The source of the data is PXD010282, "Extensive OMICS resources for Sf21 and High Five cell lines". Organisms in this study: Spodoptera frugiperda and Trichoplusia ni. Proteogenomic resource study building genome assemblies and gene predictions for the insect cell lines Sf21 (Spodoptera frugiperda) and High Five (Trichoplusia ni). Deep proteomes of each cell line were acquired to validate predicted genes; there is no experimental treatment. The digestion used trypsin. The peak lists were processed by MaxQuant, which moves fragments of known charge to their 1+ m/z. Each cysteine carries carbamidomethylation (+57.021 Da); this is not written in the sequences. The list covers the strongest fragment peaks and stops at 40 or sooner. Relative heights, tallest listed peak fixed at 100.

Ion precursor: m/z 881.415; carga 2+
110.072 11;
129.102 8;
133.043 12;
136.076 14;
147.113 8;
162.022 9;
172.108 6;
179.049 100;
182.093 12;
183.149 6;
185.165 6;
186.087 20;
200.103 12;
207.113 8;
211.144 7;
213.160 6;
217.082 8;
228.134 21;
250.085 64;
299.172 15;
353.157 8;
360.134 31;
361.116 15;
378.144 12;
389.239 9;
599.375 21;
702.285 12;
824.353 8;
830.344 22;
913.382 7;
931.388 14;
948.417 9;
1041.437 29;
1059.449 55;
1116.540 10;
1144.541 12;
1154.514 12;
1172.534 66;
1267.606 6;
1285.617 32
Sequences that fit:
1) AYNTDHQTQLLVQAC | 99%
PTMs: only the fixed ones
Cleavages seen: 9 of 14
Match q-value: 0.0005
Observed mass: 1760.815 Da
Stretches of unproven order: A1-H6
Interpreted peaks:
110.072 11 immonium H;
129.102 8 unknown;
133.043 12 immonium C(cam);
136.076 14 immonium Y;
147.113 8 unknown;
162.022 9 unknown;
172.108 6 int(QA-28);
179.049 100 y1;
182.093 12 unknown;
183.149 6 unknown;
185.165 6 int(LV-28);
186.087 20 unknown;
200.103 12 int(QA);
207.113 8 a2;
211.144 7 unknown;
213.160 6 int(LV);
217.082 8 int(TD);
228.134 21 int(VQ);
250.085 64 y2;
299.172 15 int(VQA);
353.157 8 unknown;
360.134 31 y3-18;
361.116 15 y3-17;
378.144 12 y3;
389.239 9 unknown;
599.375 21 unknown;
702.285 12 b6;
824.353 8 unknown;
830.344 22 b7;
913.382 7 b8-18;
931.388 14 b8;
948.417 9 unknown;
1041.437 29 b9-18;
1059.449 55 b9;
1116.540 10 unknown;
1144.541 12 a10;
1154.514 12 b10-18;
1172.534 66 b10;
1267.606 6 b11-18;
1285.617 32 b11